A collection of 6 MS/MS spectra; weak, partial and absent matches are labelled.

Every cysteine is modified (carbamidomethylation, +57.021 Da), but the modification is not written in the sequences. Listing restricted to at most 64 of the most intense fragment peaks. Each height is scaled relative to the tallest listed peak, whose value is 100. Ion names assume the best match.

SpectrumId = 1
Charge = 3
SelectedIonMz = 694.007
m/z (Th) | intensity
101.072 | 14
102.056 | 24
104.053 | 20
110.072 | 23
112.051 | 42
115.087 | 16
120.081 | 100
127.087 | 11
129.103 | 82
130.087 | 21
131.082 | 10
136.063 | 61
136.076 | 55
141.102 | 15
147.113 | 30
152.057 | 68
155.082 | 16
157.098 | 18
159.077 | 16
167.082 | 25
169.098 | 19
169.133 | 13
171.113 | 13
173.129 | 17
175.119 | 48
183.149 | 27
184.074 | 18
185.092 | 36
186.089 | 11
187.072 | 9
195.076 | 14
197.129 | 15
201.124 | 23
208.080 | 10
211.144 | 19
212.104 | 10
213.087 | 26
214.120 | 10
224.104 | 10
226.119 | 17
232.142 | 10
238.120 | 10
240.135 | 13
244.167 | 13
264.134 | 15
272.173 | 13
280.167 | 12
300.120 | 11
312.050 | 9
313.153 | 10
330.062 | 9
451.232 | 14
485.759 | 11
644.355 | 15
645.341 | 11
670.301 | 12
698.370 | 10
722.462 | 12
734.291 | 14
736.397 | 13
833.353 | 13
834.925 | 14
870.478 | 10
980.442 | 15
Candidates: not identified

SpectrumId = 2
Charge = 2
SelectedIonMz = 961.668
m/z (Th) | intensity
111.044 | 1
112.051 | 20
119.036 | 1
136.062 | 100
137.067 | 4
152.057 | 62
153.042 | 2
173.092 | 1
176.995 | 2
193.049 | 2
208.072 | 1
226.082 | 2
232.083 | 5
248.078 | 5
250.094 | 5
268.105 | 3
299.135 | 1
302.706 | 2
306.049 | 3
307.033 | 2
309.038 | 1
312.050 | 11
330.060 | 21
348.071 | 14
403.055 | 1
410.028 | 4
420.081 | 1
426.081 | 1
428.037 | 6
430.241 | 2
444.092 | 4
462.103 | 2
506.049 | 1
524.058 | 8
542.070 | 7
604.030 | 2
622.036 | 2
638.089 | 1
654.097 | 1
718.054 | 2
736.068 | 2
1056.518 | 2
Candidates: unidentified

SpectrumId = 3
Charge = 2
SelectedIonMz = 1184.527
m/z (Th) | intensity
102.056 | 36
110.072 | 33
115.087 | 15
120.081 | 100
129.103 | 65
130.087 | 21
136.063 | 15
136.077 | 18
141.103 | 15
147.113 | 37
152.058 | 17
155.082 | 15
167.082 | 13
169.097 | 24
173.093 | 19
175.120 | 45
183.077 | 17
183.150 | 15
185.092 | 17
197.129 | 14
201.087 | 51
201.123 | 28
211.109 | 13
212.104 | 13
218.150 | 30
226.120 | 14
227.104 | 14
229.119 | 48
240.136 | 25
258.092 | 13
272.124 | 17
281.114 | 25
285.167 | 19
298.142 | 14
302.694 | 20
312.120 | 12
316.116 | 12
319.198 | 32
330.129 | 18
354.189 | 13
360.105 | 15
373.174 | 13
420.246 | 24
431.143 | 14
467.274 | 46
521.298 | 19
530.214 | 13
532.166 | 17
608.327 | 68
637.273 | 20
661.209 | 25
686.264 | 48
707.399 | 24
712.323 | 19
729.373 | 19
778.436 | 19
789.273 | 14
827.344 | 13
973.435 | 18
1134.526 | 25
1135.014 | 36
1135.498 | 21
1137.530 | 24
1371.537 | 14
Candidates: no reliable match

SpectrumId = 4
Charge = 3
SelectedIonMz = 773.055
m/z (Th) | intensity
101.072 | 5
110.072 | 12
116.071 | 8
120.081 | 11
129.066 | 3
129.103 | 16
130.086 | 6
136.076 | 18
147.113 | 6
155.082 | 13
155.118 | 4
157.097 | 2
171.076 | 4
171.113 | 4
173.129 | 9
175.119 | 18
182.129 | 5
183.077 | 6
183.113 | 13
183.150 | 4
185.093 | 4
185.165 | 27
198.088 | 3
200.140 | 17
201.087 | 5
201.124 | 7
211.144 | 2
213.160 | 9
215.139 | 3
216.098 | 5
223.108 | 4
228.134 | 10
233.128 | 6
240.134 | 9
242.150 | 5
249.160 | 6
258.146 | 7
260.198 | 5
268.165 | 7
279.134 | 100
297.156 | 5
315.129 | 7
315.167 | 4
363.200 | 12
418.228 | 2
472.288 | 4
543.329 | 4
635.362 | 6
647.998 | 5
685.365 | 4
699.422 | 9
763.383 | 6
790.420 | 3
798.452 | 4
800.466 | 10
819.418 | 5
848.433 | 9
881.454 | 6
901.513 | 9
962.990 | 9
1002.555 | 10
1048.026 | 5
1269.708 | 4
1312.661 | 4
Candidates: unknown

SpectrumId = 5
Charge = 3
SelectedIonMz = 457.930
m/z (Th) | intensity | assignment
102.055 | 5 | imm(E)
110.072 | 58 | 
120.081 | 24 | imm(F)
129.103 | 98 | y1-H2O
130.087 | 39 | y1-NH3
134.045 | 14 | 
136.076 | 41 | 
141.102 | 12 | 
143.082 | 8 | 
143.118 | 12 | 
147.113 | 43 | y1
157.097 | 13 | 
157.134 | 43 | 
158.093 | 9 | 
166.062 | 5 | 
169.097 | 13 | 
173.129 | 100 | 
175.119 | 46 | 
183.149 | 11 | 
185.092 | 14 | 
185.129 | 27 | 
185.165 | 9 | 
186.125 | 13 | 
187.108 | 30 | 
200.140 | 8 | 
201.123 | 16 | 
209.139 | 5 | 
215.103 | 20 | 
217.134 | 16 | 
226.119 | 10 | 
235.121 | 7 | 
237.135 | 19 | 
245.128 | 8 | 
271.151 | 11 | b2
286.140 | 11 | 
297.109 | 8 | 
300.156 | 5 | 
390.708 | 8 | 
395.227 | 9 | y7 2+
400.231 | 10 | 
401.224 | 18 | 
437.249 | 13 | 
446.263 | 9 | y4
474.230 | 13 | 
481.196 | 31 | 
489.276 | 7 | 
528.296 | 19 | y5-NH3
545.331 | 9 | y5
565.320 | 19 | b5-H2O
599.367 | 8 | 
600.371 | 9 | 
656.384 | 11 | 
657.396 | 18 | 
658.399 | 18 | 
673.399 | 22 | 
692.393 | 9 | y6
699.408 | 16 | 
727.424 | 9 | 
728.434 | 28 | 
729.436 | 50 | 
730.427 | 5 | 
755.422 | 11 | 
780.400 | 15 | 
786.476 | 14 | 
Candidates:
1. NRKPSPFVEAVK	probable

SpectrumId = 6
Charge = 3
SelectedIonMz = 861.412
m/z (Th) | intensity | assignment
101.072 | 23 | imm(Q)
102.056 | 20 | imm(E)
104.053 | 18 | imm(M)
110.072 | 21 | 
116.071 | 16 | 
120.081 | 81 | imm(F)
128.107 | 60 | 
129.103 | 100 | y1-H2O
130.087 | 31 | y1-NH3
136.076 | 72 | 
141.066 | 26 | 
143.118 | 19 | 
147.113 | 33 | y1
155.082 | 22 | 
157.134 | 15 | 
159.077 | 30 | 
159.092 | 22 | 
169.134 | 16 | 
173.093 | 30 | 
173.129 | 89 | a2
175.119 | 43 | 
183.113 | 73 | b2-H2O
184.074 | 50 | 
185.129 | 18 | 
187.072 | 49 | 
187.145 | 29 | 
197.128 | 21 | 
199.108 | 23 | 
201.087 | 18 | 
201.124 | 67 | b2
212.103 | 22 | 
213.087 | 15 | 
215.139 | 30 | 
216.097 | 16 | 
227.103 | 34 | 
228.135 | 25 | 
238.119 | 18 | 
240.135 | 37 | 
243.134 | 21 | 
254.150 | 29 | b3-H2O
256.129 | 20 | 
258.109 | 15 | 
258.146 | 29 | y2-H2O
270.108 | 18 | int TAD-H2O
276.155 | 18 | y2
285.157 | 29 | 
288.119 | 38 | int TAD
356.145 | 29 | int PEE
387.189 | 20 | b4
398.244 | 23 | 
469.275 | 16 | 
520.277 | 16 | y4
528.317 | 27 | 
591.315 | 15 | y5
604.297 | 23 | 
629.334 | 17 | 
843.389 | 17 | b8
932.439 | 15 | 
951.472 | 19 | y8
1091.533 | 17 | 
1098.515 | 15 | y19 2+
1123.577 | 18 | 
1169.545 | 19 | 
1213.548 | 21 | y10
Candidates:
1. VTADPEETGIEKVFDTQMAMIEK	probable

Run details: Taxon: Neurospora crassa. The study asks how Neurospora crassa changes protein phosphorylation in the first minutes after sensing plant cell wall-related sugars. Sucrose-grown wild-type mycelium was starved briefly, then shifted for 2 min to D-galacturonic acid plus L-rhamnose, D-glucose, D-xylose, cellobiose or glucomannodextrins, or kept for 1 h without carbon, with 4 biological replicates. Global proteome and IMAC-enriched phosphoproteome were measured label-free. Protease: trypsin. Acquired on Q Exactive.